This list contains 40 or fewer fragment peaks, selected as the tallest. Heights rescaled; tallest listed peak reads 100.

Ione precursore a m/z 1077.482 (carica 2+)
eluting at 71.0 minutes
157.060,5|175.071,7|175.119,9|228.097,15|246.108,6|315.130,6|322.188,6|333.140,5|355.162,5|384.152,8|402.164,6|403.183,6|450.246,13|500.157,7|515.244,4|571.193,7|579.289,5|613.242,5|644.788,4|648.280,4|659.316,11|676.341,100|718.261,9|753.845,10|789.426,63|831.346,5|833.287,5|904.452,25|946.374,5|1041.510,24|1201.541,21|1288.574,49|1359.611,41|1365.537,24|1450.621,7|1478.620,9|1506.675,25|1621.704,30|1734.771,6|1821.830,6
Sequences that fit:
1. SSASSLDFASC[+57.0215]HDIPEQFR (0.99)
Calculated monoisotopic mass: 2152.9484 Da
Cleavages seen: 16 of 18
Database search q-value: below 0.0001
Observed mass: 2152.949 Da
Stretches of unproven order: S5-L6
Annotated peaks:
y_1	175.12
y_2	322.19
y_3	450.25
y_4	579.29
y_5	676.34
y_6	789.43
y_7	904.45
y_8	1041.51
y_9	1201.54
y_10	1288.57
y_10++	644.79
y_11	1359.61
y_12	1506.68
y_12++	753.85
y_13	1621.70
y_15	1821.83
b_2	175.07
b_3	246.11
b_4	333.14
b_7	648.28
b_13	1365.54
b_14	1478.62
y_5-NH3	659.32
b_2-H2O	157.06
b_3-H2O	228.10
b_4-H2O	315.13
b_5-H2O	402.16
b_6-H2O	515.24
a_14	1450.62
internal-PEQ	355.16
internal-SSLD	403.18
internal-SC[+57.0215]HD	500.16

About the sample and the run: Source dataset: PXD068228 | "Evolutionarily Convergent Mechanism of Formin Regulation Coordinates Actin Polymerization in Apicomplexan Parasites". The specimen is from Toxoplasma gondii ME49. Bead-bound proteins boiled in reducing buffer, partly separated on 12% Bis-Tris gel, Coomassie-stained, excised, reduced, alkylated, trypsin-digested in gel; 2 h C18 nanoLC on Orbitrap Eclipse, data-dependent HCD MS2. Recorded for this sample: strain: ME49; extract: in-gel tryptic digest. Cleavage enzyme: trypsin. Instrument: Orbitrap Eclipse.